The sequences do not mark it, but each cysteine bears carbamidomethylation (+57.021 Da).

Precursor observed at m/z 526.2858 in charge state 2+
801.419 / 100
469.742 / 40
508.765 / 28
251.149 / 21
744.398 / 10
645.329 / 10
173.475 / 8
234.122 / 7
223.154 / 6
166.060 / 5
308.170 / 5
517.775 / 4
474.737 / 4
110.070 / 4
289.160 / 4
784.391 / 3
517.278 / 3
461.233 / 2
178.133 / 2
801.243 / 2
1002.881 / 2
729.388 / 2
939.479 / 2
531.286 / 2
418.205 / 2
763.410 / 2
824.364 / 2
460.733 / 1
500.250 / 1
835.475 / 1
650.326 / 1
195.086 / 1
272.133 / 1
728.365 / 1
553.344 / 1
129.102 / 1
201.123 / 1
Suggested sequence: LHGVNLENR
How sure: confident
PTMs: none | Elemental formula: C44H74N16O14 | From protein: Proteasome interacting protein (txc1, B6K5L4) | Protein's organism: Schizosaccharomyces japonicus | Observed mass: 1050.557 Da | Order not shown by the fragments: N8-R9
Marked peaks: 801.419 [y(7)], 469.742 [y(8)++], 251.149 [b(2)], 744.398 [y(6)], 645.329 [y(5)], 223.154 [a(2)], 308.170 [b(3)], 517.775 [prec-NH3++], 110.070 [imm H], 289.160 [y(2)], 784.391 [y(7)-NH3], 517.278 [prec-H2O++], 461.233 [y(8)-NH3++], 531.286 [y(4)], 418.205 [y(3)], 763.410 [b(7)], 460.733 [y(8)-H2O++], 195.086 [HG internal], 272.133 [y(2)-NH3]

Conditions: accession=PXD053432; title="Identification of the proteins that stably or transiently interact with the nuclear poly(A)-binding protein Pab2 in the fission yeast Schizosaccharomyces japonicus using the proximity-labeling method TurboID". organism=Schizosaccharomyces japonicus. Sample details: material: vegetative cells; genotype: Pab2-TurboID fusion; treatment: bait: Pab2-TurboID proximity labeling; extract: streptavidin enrichment of biotinylated proteins. Proteins were subjected to digestion with trypsin. The spectra come from Orbitrap Fusion, and fragmentation was by HCD.